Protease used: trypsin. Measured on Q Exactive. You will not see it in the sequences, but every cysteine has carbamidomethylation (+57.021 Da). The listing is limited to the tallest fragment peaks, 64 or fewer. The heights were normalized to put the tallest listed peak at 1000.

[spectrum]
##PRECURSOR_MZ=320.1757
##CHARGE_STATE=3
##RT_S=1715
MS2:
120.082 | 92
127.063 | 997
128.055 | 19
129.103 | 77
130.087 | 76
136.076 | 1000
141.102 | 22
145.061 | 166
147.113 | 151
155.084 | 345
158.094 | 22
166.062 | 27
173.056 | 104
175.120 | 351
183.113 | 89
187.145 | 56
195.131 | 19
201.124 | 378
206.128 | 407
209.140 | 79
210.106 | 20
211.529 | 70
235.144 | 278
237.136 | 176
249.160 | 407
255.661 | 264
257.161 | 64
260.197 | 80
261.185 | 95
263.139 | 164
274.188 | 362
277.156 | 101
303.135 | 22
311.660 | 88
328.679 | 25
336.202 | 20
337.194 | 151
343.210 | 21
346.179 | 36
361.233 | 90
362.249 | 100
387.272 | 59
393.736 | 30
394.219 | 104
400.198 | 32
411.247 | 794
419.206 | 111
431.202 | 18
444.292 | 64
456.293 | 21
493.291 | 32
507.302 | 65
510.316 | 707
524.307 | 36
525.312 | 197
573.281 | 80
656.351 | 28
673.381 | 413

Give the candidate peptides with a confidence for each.
#1 GDLYVHVR, 99%

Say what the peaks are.
136.076 (imm(Y)), 145.061 (a(2)), 158.094 (y(1)-NH3), 173.056 (b(2)), 175.120 (y(1)), 206.128 (y(3)++), 209.140 (int VH-CO), 235.144 (int YV-CO), 237.136 (int VH), 249.160 (int LY-CO), 255.661 (y(4)++), 257.161 (y(2)-NH3), 263.139 (int YV), 274.188 (y(2)), 277.156 (int LY), 328.679 (y(5)-NH3++), 336.202 (int VHV), 337.194 (y(5)++), 393.736 (y(6)++), 394.219 (y(3)-NH3), 400.198 (int YVH), 411.247 (y(3)), 493.291 (y(4)-NH3), 510.316 (y(4)), 656.351 (y(5)-NH3), 673.381 (y(5))
Probably co-isolated: FRDPGLVR (3+), giving 387.272 (y(3)), 419.206 (b(3)), 444.292 (y(4)), 573.281 (b(5))